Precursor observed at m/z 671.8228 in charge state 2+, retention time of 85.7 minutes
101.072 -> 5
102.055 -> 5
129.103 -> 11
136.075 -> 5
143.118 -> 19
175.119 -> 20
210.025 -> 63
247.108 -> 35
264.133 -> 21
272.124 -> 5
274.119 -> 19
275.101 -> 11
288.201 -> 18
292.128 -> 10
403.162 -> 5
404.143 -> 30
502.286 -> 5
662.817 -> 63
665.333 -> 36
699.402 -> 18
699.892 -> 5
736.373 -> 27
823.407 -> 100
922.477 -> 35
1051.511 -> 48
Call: QYEVSAYAQAGR
Assignment confidence: 99%
Modifications: none | Molecular formula: C58H87N17O20 | Explained intensity: 71% | Backbone bonds with an ion: 6 of 11 | Organism: Pseudomonas putida | Observed mass: 1341.631 Da
Peaks accounted for:
175.119,y1+
665.333,y6+
736.373,y7+
823.407,y8+
922.477,y9+
1051.511,y10+
292.128,b2+
274.119,b2-H2O+
275.101,b2-NH3+
403.162,b3-H2O+
404.143,b3-NH3+
101.072,a1+
264.133,a2+
662.817,precursor-H2O++
102.055,immonium E
136.075,immonium Y

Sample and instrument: The specimen is from Pseudomonas putida KT2440. Recorded for this sample: strain: PaW85 (KT2440 isogenic); material: whole cells; genotype: rluA deletion; medium: M9 glucose + casamino acids; time: mid-log phase. Protein digestion was performed with trypsin. What were the spectra measured on? LTQ Orbitrap XL.